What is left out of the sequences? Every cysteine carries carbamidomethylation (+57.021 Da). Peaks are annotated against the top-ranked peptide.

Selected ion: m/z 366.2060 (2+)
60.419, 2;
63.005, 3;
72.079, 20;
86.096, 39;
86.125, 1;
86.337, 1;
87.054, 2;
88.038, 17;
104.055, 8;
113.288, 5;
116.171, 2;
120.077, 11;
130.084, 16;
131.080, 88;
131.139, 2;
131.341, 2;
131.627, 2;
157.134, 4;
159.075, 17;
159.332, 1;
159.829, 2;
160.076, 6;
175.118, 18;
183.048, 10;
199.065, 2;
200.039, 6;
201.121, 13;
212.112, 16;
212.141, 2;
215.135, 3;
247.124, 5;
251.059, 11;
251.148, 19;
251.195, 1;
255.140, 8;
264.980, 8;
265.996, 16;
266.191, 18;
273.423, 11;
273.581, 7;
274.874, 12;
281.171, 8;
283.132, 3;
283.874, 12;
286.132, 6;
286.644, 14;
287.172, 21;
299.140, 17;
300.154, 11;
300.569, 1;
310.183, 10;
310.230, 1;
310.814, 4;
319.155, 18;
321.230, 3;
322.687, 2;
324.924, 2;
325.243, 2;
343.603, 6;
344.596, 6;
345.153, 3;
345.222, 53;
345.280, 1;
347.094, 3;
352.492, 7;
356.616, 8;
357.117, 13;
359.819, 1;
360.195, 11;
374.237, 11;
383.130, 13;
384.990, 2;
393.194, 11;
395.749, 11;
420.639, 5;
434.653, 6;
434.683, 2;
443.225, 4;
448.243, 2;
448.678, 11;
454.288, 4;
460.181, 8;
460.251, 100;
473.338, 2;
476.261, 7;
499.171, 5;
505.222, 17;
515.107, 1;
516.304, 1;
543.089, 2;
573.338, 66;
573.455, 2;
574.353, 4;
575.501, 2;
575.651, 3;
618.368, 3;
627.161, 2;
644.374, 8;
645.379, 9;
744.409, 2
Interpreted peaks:
175.12: y1 +R
345.22: y3 +GL
460.25: y4 +D
573.34: y5 +L
287.17: y5(2+)
644.37: y6 +A
322.69: y6(2+)
159.08: b2 +SA
443.23: y4-17
131.08: a2
300.15: int(ALD)
86.10: immonium L/I
88.04: immonium D
Top candidate: SALDGLR, probability 95%
PTMs: none | Chemical formula: C30H54N10O11 | Calculated mass: 730.3974 Da | Mass error: +0.1 ppm | Bond coverage: 5 of 6 | Protein: Membrane protein (HFX_1269, I3R422)

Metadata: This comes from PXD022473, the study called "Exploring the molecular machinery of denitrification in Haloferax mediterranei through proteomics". Taxon: Haloferax mediterranei ATCC 33500. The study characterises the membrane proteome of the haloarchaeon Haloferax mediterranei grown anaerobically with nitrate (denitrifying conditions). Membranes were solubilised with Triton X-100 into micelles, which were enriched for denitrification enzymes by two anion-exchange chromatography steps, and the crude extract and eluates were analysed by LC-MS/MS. The digest was prepared with trypsin. Fragmentation was carried out by CID.